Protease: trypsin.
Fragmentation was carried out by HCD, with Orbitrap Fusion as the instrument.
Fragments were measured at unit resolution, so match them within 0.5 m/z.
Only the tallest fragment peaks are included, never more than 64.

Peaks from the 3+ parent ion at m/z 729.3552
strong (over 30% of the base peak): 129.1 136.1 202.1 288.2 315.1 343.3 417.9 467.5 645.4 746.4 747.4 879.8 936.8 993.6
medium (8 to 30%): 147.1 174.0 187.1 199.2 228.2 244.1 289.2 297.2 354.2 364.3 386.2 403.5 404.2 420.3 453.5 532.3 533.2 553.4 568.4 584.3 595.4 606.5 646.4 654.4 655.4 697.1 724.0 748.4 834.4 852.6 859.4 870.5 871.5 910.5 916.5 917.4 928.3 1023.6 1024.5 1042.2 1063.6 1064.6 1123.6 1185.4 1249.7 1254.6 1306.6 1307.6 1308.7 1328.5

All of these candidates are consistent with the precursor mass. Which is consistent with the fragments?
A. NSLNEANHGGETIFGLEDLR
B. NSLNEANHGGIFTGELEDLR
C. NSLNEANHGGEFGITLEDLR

C fits best. A count of matched b and y ions gives 12 for A, 11 for B and 15 for C.

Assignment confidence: near certain, 99%
Peak identities: 288.2 is y2, 532.3 is y4, 645.4 is y5, 746.4 is y6, 859.4 is y7, 916.5 is y8, 1063.6 is y9, 1249.7 is y11, 1306.6 is y12, 879.8 is y16 2+, 936.8 is y17 2+, 202.1 is b2, 315.1 is b3, 1123.6 is b11, 386.2 is y3-NH3, 870.5 is y16-H2O 2+, 297.2 is b3-H2O, 553.4 is b11-H2O 2+, 655.4 is b13-H2O 2+, 174.0 is a2, 646.4 is y5 13C, 747.4 is y6 13C